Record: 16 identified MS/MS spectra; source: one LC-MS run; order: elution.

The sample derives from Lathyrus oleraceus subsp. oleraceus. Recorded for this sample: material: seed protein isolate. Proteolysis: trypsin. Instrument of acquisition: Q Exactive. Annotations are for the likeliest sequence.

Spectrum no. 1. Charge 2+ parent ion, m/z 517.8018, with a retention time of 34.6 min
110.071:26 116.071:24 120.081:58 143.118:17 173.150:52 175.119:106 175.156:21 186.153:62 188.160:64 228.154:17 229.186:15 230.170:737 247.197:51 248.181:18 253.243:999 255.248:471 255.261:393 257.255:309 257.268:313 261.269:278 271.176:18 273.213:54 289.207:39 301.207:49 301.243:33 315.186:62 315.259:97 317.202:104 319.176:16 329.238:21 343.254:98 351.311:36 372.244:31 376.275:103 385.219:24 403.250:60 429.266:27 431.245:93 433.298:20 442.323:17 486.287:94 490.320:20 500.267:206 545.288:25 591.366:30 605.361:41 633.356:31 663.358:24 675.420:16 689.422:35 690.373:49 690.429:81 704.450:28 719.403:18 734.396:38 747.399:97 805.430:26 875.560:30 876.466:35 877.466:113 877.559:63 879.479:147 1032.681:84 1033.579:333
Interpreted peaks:
175.119 y1
663.358 y7
734.396 y8
301.207 b1
372.244 b2
429.266 b3
486.287 b4
633.356 b5
690.373 b6
747.399 b7
271.176 y2-NH3
385.219 y4-NH3
273.213 a1
605.361 a5
719.403 a7
120.081 imm F
230.170 intact tag
Suggested sequence: [TMT6plex]-AAGGFGGIR - fairly confident, 90%
Molecular formula: C43[13C]4H76N13[15N]O12

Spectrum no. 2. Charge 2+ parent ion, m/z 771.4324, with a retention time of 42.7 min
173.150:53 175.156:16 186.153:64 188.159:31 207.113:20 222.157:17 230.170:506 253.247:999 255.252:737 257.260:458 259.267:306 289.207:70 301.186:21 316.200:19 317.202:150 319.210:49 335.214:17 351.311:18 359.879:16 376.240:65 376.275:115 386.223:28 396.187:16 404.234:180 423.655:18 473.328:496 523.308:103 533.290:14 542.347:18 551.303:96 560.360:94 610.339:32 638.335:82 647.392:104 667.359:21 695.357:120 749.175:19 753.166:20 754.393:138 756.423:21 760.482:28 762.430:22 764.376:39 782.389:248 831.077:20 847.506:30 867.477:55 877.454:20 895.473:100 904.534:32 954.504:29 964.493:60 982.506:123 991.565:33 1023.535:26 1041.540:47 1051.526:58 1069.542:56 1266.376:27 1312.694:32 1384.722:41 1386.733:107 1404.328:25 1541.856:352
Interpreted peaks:
376.275 y1
473.328 y2
560.360 y3
647.392 y4
760.482 y5
847.506 y6
904.534 y7
991.565 y8
317.202 b1
404.234 b2
551.303 b3
638.335 b4
695.357 b5
782.389 b6
895.473 b7
982.506 b8
1069.542 b9
542.347 y3-H2O
386.223 b2-H2O
533.290 b3-H2O
764.376 b6-H2O
964.493 b8-H2O
1051.526 b9-H2O
289.207 a1
376.240 a2
523.308 a3
610.339 a4
667.359 a5
754.393 a6
867.477 a7
954.504 a8
1041.540 a9
762.430 prec-H2O++
1541.856 prec
230.170 intact tag
Suggested sequence: [TMT6plex]-SSFSGSLSSPK[TMT6plex] - confident, 99%
Molecular formula: C62[13C]8H114N14[15N]2O22

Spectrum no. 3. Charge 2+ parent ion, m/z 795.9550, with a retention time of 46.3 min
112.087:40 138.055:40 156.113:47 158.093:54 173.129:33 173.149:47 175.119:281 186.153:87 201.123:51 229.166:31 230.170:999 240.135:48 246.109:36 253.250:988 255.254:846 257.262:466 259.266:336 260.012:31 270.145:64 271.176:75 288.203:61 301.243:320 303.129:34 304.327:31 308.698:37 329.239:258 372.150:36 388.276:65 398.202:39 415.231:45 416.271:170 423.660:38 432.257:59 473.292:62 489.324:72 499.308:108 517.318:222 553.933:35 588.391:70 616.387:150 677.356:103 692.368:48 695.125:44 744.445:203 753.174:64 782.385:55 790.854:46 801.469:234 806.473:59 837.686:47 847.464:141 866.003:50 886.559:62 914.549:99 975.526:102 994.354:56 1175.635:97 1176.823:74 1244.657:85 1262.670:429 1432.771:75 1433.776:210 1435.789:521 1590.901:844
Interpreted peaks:
175.119 y1
288.203 y2
432.257 y4
677.356 y7
847.464 y9
975.526 y10
1175.635 y12
1262.670 y13
329.239 b1
416.271 b2
517.318 b3
616.387 b4
744.445 b5
801.469 b6
914.549 b7
158.093 y1-NH3
271.176 y2-NH3
415.231 y4-NH3
1244.657 y13-H2O
499.308 b3-H2O
301.243 a1
388.276 a2
489.324 a3
588.391 a4
886.559 a7
1590.901 prec
246.109 int(SGT)
303.129 int(SGTG)
112.087 imm R-NH3
230.170 intact tag
Suggested sequence: [TMT6plex]-VSTVQGLSGTGSLR - confident, 99%
Molecular formula: C64[13C]4H120N19[15N]O23
Species: Pisum sativum

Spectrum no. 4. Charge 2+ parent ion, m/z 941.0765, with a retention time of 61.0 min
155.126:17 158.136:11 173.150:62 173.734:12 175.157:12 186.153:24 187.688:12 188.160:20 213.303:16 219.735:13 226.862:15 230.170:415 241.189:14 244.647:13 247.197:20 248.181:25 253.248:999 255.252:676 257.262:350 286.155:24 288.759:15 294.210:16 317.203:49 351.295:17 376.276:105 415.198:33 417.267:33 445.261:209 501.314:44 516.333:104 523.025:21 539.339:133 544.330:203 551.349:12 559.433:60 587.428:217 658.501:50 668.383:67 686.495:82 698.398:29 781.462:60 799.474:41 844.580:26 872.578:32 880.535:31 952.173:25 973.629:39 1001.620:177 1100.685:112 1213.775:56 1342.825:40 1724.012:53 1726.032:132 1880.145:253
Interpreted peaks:
376.276 y1
539.339 y2
668.383 y3
781.462 y4
880.535 y5
587.428 b1
686.495 b2
872.578 b3
1001.620 b4
501.314 b4++
1100.685 b5
1213.775 b6
1342.825 b7
559.433 a1
658.501 a2
844.580 a3
973.629 a4
415.198 int(VWE)
230.170 intact tag
Suggested sequence: [TMT6plex]-K[TMT6plex]VWEVIEYK[TMT6plex] - confident, 99%
Molecular formula: C82[13C]12H148N15[15N]3O21
Species: Pisum sativum

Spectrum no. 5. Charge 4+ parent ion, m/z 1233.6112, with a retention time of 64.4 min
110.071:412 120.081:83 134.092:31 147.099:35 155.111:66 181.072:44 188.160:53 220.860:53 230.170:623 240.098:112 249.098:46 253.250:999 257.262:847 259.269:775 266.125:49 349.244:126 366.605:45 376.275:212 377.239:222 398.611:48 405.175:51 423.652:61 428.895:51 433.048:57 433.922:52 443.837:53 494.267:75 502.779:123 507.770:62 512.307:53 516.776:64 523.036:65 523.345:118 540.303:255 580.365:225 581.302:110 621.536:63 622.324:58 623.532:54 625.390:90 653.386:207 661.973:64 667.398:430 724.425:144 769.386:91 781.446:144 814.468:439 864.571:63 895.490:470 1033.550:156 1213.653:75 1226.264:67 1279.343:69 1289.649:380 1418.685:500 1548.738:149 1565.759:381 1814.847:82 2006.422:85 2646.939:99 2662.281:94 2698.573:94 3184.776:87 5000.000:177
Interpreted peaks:
376.275 y1
523.345 y2
580.365 y3
667.398 y4
814.468 y5
377.239 b1
540.303 b2
653.386 b3
724.425 b4
781.446 b5
895.490 b6
516.776 b7++
581.302 b8++
1289.649 b9
1418.685 b10
1565.759 b11
507.770 b7-H2O++
1548.738 b11-NH3
349.244 a1
512.307 a2
625.390 a3
266.125 int(QH)
405.175 int(QEF)
110.071 imm H
120.081 imm F
230.170 intact tag
Suggested sequence: [TMT6plex]-FYLAGNHEQEFLQYQHQQGGK[TMT6plex]QEQENEGNNIFSGFK[TMT6plex] - fairly confident, 90%
Molecular formula: C212[13C]12H327N56[15N]3O67

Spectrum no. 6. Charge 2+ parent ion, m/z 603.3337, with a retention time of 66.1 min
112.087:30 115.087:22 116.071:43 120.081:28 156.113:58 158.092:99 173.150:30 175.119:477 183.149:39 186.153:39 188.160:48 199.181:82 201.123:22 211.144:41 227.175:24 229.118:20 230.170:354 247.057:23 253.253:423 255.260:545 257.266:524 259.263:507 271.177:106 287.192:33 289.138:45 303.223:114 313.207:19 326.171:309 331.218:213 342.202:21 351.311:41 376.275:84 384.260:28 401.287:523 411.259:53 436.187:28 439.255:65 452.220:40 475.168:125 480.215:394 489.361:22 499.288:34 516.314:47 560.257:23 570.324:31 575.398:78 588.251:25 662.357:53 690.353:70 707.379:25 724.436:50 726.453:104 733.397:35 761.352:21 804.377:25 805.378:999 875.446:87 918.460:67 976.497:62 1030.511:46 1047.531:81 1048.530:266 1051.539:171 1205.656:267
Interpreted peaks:
175.119 y1
401.287 y3
516.314 y4
726.453 y6
875.446 y7
331.218 b1
480.215 b2
690.353 b4
805.378 b5
918.460 b6
158.092 y1-NH3
271.177 y2-NH3
384.260 y3-NH3
499.288 y4-NH3
303.223 a1
452.220 a2
662.357 a4
1205.656 prec
183.149 int(PL-CO)
199.181 int(II-CO)
201.123 int(LD-CO)
211.144 int(PL)
227.175 int(II)
229.118 int(LD)
247.057 int(C[+45.9877]P)
326.171 int(PLD)
342.202 int(LDI)
439.255 int(PLDI)
475.168 int(C[+45.9877]PLD)
112.087 imm R-NH3
230.170 intact tag
Suggested sequence: [+229.1629]-TC[+45.9877]PLDIIR - fairly confident, 90%
Species: Pisum sativum

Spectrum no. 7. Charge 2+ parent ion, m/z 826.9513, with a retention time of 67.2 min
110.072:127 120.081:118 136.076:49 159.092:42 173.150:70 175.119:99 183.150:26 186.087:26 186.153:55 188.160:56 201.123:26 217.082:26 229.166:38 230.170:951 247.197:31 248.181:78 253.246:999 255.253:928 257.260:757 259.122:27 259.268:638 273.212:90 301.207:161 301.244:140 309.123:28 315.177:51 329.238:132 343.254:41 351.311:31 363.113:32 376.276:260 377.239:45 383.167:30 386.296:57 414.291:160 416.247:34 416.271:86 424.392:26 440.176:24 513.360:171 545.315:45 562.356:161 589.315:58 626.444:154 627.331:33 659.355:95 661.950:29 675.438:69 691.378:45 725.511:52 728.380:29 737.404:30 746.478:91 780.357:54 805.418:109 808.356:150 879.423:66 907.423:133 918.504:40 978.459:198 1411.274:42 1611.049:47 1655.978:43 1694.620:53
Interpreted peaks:
376.276 y1
562.356 y2
675.438 y3
746.478 y4
329.238 b1
416.271 b2
545.315 b3
659.355 b4
808.356 b5
907.423 b6
978.459 b7
301.244 a1
780.357 a5
879.423 a6
159.092 imm W
230.170 intact tag
Suggested sequence: [+229.1629]-VSENC[+45.9877]VAIWK[+229.1629] - fairly confident, 90%
Species: Pisum sativum

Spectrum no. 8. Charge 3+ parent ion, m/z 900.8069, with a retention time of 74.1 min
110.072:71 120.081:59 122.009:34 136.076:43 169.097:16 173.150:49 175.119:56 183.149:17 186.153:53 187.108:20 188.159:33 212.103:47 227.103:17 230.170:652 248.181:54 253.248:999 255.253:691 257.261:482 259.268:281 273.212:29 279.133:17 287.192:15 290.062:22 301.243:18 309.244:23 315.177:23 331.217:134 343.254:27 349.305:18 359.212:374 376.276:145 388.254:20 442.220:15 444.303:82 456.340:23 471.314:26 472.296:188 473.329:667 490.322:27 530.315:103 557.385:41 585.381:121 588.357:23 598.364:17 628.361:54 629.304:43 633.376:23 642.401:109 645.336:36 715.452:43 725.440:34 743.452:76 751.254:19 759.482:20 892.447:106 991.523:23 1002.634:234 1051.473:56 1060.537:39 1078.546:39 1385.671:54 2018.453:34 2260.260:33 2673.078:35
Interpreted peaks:
376.276 y1
473.329 y2
588.357 y3
1002.634 y5
359.212 b1
472.296 b2
585.381 b3
642.401 b4
743.452 b5
892.447 b6
991.523 b7
1078.546 b8
725.440 b5-H2O
1060.537 b8-H2O
331.217 a1
444.303 a2
557.385 a3
715.452 a5
530.315 int(DGK[+229.1629])
645.336 int(DGK[+229.1629]D)
230.170 intact tag
Suggested sequence: [+229.1629]-EILGTC[+45.9877]VSVGC[+45.9877]TVDGK[+229.1629]DPK[+229.1629] - fairly confident, 90%

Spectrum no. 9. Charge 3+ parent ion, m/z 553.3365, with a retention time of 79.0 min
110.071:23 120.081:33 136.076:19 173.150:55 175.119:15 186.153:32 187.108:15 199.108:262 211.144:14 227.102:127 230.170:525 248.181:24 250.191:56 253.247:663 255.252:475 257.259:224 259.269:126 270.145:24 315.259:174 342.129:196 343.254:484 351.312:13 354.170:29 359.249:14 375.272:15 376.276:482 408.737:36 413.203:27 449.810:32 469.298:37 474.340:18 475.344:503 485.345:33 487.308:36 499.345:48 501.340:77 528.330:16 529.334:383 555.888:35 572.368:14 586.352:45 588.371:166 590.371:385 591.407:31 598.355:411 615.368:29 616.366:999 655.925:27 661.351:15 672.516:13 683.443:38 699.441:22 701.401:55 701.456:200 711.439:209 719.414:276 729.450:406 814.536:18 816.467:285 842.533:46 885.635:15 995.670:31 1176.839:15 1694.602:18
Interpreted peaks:
376.276 y1
475.344 y2
590.371 y3
719.414 y4
816.467 y5
408.737 y5++
343.254 b1
529.334 b2
616.366 b3
729.450 b4
842.533 b5
359.249 y1-NH3
701.401 y4-H2O
598.355 b3-H2O
711.439 b4-H2O
315.259 a1
501.340 a2
588.371 a3
701.456 a4
814.536 a5
199.108 int(PE-CO)
211.144 int(IP)
227.102 int(PE)
342.129 int(PED)
230.170 intact tag
Suggested sequence: [TMT6plex]-LWSLIPEDVK[TMT6plex] - confident, 99%
Molecular formula: C73[13C]8H130N14[15N]2O20
Species: Pisum sativum

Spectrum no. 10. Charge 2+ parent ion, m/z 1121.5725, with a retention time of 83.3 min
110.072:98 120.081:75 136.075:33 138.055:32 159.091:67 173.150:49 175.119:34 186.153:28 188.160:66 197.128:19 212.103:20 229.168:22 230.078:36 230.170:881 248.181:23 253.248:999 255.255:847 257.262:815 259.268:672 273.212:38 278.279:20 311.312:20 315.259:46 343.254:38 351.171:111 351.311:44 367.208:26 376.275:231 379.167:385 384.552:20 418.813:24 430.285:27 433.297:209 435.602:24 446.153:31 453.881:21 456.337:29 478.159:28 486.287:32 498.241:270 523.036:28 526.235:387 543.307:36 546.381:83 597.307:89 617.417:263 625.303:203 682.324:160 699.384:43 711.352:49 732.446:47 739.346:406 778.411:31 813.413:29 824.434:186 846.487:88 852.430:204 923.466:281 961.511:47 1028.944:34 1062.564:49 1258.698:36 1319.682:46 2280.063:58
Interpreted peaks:
376.275 y1
433.297 y2
546.381 y3
617.417 y4
732.446 y5
846.487 y6
961.511 y7
1062.564 y8
1319.682 y10
379.167 b1
526.235 b2
625.303 b3
682.324 b4
739.346 b5
852.430 b6
923.466 b7
351.171 a1
498.241 a2
597.307 a3
711.352 a5
824.434 a6
446.153 int(TDND)
120.081 imm F
159.091 imm W
230.170 intact tag
Suggested sequence: [+229.1629]-C[+45.9877]FVGGLAWATDNDALGK[+229.1629] - fairly confident, 90%
Species: Pisum sativum

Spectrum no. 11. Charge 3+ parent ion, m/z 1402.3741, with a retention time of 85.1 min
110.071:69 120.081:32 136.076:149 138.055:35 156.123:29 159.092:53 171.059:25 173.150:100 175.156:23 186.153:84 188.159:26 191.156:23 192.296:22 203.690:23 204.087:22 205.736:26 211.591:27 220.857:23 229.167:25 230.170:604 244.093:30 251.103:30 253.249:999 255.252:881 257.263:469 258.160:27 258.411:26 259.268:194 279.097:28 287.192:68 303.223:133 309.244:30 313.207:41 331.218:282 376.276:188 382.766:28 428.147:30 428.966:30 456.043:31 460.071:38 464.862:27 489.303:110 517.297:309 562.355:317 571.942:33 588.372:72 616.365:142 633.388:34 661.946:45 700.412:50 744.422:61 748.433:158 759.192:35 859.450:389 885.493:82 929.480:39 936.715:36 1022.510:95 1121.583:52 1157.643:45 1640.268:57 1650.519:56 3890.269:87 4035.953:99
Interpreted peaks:
376.276 y1
562.355 y2
748.433 y3
885.493 y4
331.218 b1
517.297 b2
616.365 b3
744.422 b4
859.450 b5
1022.510 b6
1121.583 b7
303.223 a1
489.303 a2
588.372 a3
110.071 imm H
136.076 imm Y
159.092 imm W
230.170 intact tag
Suggested sequence: [TMT6plex]-TWVQDYVSLYYATDNDIK[TMT6plex]NDSELQHWWK[TMT6plex] - fairly confident, 90%
Molecular formula: C186[13C]12H285N42[15N]3O56

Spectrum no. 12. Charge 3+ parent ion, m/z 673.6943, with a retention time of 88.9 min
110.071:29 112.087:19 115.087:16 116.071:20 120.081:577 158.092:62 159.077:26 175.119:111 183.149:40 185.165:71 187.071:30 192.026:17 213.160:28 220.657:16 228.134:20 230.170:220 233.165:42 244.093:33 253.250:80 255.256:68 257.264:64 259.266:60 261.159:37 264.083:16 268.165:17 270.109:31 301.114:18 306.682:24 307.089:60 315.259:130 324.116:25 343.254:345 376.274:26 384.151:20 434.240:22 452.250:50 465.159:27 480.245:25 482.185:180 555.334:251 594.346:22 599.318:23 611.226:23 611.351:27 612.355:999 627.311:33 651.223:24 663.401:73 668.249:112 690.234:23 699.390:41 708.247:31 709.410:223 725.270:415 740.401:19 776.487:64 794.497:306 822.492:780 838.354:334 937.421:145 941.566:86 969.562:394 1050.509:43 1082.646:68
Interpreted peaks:
175.119 y1
324.116 y2
482.185 y4
611.226 y5
668.249 y6
725.270 y7
838.354 y8
937.421 y9
1050.509 y10
343.254 b1
555.334 b3
612.355 b4
709.410 b5
822.492 b6
969.562 b7
1082.646 b8
158.092 y1-NH3
307.089 y2-NH3
465.159 y4-NH3
651.223 y6-NH3
708.247 y7-NH3
594.346 b4-H2O
315.259 a1
794.497 a6
941.566 a7
159.077 int(GT)
185.165 int(LV-CO)
187.071 int(GE)
213.160 int(LV)
228.134 int(IGG)
233.165 int(IF-CO)
244.093 int(GGE)
261.159 int(IF)
268.165 int(GPI)
270.109 int(PDG)
301.114 int(GGEG)
480.245 int(PDGPI)
627.311 int(PDGPIF)
112.087 imm R-NH3
120.081 imm F
230.170 intact tag
Suggested sequence: [+229.1629]-IPDGPIFLVIGGEGTC[+45.9877]R - fairly confident, 90%
Species: Pisum sativum

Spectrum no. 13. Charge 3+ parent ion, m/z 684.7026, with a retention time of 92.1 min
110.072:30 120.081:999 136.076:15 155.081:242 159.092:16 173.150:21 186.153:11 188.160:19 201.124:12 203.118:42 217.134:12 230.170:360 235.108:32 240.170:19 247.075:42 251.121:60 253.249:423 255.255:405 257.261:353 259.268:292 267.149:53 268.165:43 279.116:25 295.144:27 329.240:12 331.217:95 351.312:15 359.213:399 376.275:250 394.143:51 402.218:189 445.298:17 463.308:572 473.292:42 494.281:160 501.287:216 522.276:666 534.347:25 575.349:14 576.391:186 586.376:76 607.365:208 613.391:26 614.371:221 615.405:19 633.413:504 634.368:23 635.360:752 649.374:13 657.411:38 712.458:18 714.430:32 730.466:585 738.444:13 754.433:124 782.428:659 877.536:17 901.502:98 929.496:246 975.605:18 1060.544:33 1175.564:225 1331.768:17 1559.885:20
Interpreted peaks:
376.275 y1
463.308 y2
576.391 y3
633.413 y4
730.466 y5
877.536 y6
359.213 b1
522.276 b2
635.360 b3
782.428 b4
929.496 b5
1060.544 b6
1175.564 b7
445.298 y2-H2O
615.405 y4-H2O
712.458 y5-H2O
331.217 a1
494.281 a2
607.365 a3
754.433 a4
901.502 a5
155.081 int(PG)
201.124 int(LS)
247.075 int(MD)
251.121 int(FM-CO)
267.149 int(FF-CO)
268.165 int(PGL)
279.116 int(FM)
295.144 int(FF)
394.143 int(FMD)
120.081 imm F
136.076 imm Y
230.170 intact tag
Suggested sequence: [TMT6plex]-EYIFFMDFPGLSK[TMT6plex] - confident, 99%
Molecular formula: C94[13C]8H148N16[15N]2O24S
Species: Pisum sativum

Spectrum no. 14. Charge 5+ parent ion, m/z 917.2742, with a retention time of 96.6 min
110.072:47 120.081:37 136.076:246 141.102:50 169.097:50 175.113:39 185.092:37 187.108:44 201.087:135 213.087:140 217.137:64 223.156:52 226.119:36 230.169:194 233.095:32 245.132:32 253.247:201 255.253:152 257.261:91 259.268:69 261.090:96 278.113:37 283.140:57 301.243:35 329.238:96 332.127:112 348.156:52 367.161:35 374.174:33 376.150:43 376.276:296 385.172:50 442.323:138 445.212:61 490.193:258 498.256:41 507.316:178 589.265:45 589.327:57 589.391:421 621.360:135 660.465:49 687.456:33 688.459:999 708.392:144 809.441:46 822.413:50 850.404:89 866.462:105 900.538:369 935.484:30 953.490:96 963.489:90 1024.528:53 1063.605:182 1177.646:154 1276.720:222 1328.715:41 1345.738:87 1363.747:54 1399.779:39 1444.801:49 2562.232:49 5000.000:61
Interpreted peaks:
376.276 y1
507.316 y2
621.360 y3
708.392 y4
809.441 y5
866.462 y6
953.490 y7
1024.528 y8
329.238 b1
442.323 b2
589.391 b3
688.459 b4
900.538 b6
1063.605 b7
1177.646 b8
1276.720 b9
1363.747 b10
935.484 y7-H2O
1345.738 b10-H2O
1444.801 b11-H2O
301.243 a1
660.465 a4
141.102 int(PA-CO)
169.097 int(PA)
185.092 int(PD-CO)
187.108 int(VS)
201.087 int(AE)
213.087 int(PD)
217.137 int(ML-CO)
233.095 int(EM-CO)
245.132 int(ML)
261.090 int(EM)
278.113 int(YN)
332.127 int(AEM)
374.174 int(EML)
376.150 int(PDY)
385.172 int(PASE)
445.212 int(AEML)
490.193 int(PDYN)
498.256 int(PASEL)
589.265 int(PDYNV)
110.072 imm H
120.081 imm F
136.076 imm Y
230.169 intact tag
Suggested sequence: [TMT6plex]-VIFVPDYNVSVAEMLIPASELSQHISTAGMEASGTSNMK[TMT6plex] - fairly confident, 90%
Molecular formula: C195[13C]8H327N47[15N]2O64S3
Species: Pisum sativum

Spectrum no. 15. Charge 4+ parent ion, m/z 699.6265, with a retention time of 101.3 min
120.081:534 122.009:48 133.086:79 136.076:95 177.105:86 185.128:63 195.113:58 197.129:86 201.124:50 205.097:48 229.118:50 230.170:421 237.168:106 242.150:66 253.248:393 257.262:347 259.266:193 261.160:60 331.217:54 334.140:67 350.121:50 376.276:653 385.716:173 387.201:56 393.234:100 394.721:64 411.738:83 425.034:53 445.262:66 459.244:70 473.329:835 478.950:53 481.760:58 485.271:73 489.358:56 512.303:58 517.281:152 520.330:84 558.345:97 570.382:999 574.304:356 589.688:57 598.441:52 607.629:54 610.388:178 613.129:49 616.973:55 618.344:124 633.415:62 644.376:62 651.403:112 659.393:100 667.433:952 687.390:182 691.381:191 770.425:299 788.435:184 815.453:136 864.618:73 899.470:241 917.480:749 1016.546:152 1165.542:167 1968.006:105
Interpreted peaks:
376.276 y1
473.329 y2
237.168 y2++
570.382 y3
667.433 y4
331.217 b1
517.281 b3
574.304 b4
687.390 b5
788.435 b6
917.480 b7
1016.546 b8
1165.542 b9
770.425 b6-H2O
899.470 b7-H2O
659.393 a5
185.128 int(IA)
195.113 int(PP)
201.124 int(LS)
205.097 int(GF)
229.118 int(EV)
261.160 int(FI)
334.140 int(AFD)
350.121 int(C[+45.9877]LS)
120.081 imm F
230.170 intact tag
Suggested sequence: [+229.1629]-TGEGITEVC[+45.9877]LSGFIAFDIPPPK[+229.1629] - fairly confident, 90%
Species: Pisum sativum

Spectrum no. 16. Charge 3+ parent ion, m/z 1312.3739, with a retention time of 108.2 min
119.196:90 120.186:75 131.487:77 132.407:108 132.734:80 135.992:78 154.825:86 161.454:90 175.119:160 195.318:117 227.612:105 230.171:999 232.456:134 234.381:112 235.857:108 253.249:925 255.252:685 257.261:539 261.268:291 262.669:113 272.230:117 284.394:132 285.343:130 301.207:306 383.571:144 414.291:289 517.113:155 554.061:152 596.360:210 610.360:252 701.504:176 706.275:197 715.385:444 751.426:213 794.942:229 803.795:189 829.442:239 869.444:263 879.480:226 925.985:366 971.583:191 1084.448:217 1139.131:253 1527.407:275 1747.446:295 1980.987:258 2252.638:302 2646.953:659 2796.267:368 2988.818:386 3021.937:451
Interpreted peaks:
175.119 y1
301.207 b1
414.291 b2
715.385 b5
610.360 b7++
751.426 b10++
794.942 b11++
869.444 b12++
925.985 b13++
230.171 intact tag
Suggested sequence: [+229.1629]-AIEGDFK[+229.1629]PGQSC[+45.9877]LIIEDLVTSGTSVLETAAPLR - fairly confident, 90%
Species: Pisum sativum